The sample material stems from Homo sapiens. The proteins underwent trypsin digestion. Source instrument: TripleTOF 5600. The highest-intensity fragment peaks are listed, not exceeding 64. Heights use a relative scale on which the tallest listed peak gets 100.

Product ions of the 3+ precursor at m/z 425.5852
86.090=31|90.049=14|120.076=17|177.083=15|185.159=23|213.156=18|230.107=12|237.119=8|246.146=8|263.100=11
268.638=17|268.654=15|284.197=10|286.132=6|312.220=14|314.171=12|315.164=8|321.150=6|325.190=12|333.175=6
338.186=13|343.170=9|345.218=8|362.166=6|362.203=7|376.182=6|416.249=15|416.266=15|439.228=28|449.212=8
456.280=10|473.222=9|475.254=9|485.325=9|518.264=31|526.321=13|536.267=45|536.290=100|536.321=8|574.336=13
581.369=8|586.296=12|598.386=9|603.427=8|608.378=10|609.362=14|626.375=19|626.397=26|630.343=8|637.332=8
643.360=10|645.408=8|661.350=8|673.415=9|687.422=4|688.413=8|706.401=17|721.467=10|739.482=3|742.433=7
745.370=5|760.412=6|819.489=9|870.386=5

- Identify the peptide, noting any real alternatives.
  ITQLLGLPTYR (99%)

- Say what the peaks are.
  - y5 2+, 325.190
- y2, 338.186
- y3, 439.228
- b4, 456.280
- y4-H2O, 518.264
- y4, 536.290
- b6-H2O, 608.378
- b6-NH3, 609.362
- b6, 626.397
- y6, 706.401
- b7-H2O, 721.467
- b7, 739.482
- b8-NH3, 819.489

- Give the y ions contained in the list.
  y2, y3, y4, y5 and y6.

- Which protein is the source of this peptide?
  Tubulin-specific chaperone D (TBCD, Q9BTW9), residues 969 to 979.

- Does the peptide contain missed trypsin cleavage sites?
  It has none.

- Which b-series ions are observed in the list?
  b4, b6 and b7.